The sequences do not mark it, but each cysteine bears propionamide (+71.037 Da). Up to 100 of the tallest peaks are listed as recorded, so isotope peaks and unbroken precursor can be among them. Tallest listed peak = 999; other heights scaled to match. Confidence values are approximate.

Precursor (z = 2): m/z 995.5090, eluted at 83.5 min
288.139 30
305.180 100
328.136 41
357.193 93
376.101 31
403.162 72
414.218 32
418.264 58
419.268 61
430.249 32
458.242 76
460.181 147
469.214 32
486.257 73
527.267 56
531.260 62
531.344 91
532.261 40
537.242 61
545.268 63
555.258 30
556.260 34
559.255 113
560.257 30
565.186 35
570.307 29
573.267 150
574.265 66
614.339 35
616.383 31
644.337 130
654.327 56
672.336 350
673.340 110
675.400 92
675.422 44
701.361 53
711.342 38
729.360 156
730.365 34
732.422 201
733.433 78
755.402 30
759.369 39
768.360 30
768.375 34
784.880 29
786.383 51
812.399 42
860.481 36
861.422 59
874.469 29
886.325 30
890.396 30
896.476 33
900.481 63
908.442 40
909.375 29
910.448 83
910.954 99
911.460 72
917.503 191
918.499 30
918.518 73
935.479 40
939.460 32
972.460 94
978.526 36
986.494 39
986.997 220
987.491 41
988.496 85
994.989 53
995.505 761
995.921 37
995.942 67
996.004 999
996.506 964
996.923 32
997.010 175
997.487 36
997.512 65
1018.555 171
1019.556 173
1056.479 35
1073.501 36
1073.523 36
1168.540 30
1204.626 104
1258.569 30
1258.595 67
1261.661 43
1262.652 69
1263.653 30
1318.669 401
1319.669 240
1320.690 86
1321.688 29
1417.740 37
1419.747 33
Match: IGWTDVGGWTGQGGSILGTK
P(correct): 99%
Chemical formula: C89H136N24O28
Error: +3.9 ppm
Intensity explained: 75%
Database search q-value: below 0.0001
Protein: ATP-dependent 6-phosphofructokinase, platelet type (PFKP, Q01813)
Species: Homo sapiens
Order not fixed by the main ion series: I1-G2, G14-S15, G18-K20
Annotated peaks: y3 = 305.180; y4 = 418.264; y5 = 531.344; y7 = 675.400; y8 = 732.422; y9 = 860.481; y10 = 917.503; y11 = 1018.555; y12 = 1204.626; y13 = 1261.661; y14 = 1318.669; y15 = 1417.740; y18^2 = 910.448; b3 = 357.193; b4 = 458.242; b5 = 573.267; b6 = 672.336; b7 = 729.360; b8 = 786.383; b9 = 972.460; b10 = 1073.501; b12 = 1258.595; y10-NH3 = 900.481; b5-H2O = 555.258; b6-H2O = 654.327; b7-H2O = 711.342; b8-H2O = 768.375; a5 = 545.268; a6 = 644.337; a7 = 701.361; p-H2O^2 = 986.494; p-NH3^2 = 986.997; p^2 = 995.505; internal WTD = 403.162; internal GWTD = 460.181; b6+i = 673.340; b7+i = 730.365; y18^2+i = 910.954; y18^2+2i = 911.460; y10+i = 918.499; p-NH3^2+i = 987.491; p^2+i = 996.004; p^2+2i = 996.506; p^2+3i = 997.010; y11+i = 1019.556; y14+i = 1319.669

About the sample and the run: Sample species: Homo sapiens. The sample: material: cerebral cortex; clinical group: chronic traumatic encephalopathy; extract: sarkosyl-insoluble fraction. Proteins were digested with trypsin. The measurements were made on timsTOF Pro.